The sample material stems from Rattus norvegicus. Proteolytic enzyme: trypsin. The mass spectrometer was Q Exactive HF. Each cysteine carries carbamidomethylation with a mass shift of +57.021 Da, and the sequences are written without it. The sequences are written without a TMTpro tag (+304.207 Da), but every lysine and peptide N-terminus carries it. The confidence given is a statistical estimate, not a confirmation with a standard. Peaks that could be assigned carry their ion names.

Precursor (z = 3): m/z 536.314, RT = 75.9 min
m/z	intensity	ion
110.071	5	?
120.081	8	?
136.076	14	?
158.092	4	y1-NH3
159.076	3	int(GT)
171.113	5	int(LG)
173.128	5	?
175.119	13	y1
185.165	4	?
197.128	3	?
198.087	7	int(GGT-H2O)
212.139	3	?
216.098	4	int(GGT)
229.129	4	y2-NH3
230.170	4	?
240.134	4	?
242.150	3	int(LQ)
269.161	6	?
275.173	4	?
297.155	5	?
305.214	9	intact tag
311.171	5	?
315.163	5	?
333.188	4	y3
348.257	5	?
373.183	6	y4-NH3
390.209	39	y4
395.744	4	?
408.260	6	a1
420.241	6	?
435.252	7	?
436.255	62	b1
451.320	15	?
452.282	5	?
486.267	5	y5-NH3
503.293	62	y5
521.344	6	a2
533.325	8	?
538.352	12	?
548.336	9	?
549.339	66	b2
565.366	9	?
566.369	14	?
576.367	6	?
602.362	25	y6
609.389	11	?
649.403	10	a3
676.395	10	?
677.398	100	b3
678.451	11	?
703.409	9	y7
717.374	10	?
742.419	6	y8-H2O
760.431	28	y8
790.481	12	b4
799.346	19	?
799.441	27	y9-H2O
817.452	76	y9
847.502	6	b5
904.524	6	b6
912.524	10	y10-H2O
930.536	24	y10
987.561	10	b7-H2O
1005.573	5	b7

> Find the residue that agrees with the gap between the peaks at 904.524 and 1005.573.
The observed gap, 101.049, agrees with the residue mass of threonine (T), 101.048.

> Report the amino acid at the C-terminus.
Arginine, i.e. R.

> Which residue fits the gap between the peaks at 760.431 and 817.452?
That is a gap of 57.021, so it matches glycine (G) (residue mass 57.021).

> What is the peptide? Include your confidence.
- MLQLGGTVIGSAR, probability 99%

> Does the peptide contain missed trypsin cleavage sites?
No, none.